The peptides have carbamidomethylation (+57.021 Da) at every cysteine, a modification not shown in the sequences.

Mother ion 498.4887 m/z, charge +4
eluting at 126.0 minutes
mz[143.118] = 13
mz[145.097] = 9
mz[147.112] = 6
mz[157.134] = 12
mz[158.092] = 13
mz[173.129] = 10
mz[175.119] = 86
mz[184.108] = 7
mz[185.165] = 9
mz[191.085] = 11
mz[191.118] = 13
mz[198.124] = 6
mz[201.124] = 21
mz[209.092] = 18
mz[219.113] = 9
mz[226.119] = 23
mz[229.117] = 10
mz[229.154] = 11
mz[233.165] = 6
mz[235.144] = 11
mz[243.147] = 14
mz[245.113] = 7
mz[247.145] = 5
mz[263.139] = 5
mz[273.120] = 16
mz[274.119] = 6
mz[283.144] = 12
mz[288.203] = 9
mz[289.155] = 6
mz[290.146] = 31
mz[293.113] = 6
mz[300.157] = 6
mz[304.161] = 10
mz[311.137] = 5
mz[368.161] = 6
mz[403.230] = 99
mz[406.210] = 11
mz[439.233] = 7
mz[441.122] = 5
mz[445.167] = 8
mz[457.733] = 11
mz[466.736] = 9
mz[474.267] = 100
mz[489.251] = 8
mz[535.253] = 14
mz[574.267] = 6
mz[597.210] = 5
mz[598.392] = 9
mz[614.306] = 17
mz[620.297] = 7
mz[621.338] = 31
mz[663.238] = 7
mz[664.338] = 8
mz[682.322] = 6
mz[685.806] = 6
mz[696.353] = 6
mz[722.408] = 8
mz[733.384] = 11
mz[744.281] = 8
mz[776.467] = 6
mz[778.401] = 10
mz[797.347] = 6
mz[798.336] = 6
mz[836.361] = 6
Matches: {"NKYEFDKDLGCFALDR": "99%"}
Elemental formula: C88H131N23O28S
Monoisotopic mass: 1989.9255 Da
Precursor error: +0.1 ppm
Explained intensity: 58%
Bonds covered: 10 of 15
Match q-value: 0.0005
Observed mass: 1989.926 Da
Order not shown by the fragments: N1-K2, K7-C11
Fragment matches:
mz[143.118] = 13 unassigned
mz[145.097] = 9 unassigned
mz[147.112] = 6 unassigned
mz[157.134] = 12 unassigned
mz[158.092] = 13 y1-17
mz[173.129] = 10 unassigned
mz[175.119] = 86 y1
mz[184.108] = 7 unassigned
mz[185.165] = 9 unassigned
mz[191.085] = 11 unassigned
mz[191.118] = 13 int. FA-28
mz[198.124] = 6 unassigned
mz[201.124] = 21 int. DL-28
mz[209.092] = 18 unassigned
mz[219.113] = 9 int. FA
mz[226.119] = 23 b2-17
mz[229.117] = 10 int. DL
mz[229.154] = 11 unassigned
mz[233.165] = 6 unassigned
mz[235.144] = 11 unassigned
mz[243.147] = 14 b2
mz[245.113] = 7 unassigned
mz[247.145] = 5 unassigned
mz[263.139] = 5 unassigned
mz[273.120] = 16 y2-17
mz[274.119] = 6 unassigned
mz[283.144] = 12 unassigned
mz[288.203] = 9 unassigned
mz[289.155] = 6 unassigned
mz[290.146] = 31 y2
mz[293.113] = 6 int. YE
mz[300.157] = 6 int. ALD
mz[304.161] = 10 unassigned
mz[311.137] = 5 unassigned
mz[368.161] = 6 unassigned
mz[403.230] = 99 y3
mz[406.210] = 11 b3
mz[439.233] = 7 unassigned
mz[441.122] = 5 unassigned
mz[445.167] = 8 unassigned
mz[457.733] = 11 unassigned
mz[466.736] = 9 unassigned
mz[474.267] = 100 y4
mz[489.251] = 8 unassigned
mz[535.253] = 14 b4
mz[574.267] = 6 unassigned
mz[597.210] = 5 unassigned
mz[598.392] = 9 unassigned
mz[614.306] = 17 unassigned
mz[620.297] = 7 unassigned
mz[621.338] = 31 y5
mz[663.238] = 7 unassigned
mz[664.338] = 8 unassigned
mz[682.322] = 6 b5
mz[685.806] = 6 b11^2
mz[696.353] = 6 unassigned
mz[722.408] = 8 unassigned
mz[733.384] = 11 unassigned
mz[744.281] = 8 unassigned
mz[776.467] = 6 unassigned
mz[778.401] = 10 unassigned
mz[797.347] = 6 b6
mz[798.336] = 6 unassigned
mz[836.361] = 6 unassigned

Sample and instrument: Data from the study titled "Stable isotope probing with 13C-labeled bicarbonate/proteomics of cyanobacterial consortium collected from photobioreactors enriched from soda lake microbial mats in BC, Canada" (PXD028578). Organism(s): Phormidium sp. OSCR. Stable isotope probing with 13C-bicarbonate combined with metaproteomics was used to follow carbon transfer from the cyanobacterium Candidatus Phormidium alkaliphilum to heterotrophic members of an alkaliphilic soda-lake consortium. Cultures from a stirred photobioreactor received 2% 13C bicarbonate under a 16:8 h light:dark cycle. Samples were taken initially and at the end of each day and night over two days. Experimental condition: material: cell pellet; treatment: 13C-bicarbonate (2% 13C); setting: stirred photobioreactor, 16:8 h light:dark. Protein digestion was performed with trypsin. Instrument: Q Exactive (fragmentation by HCD).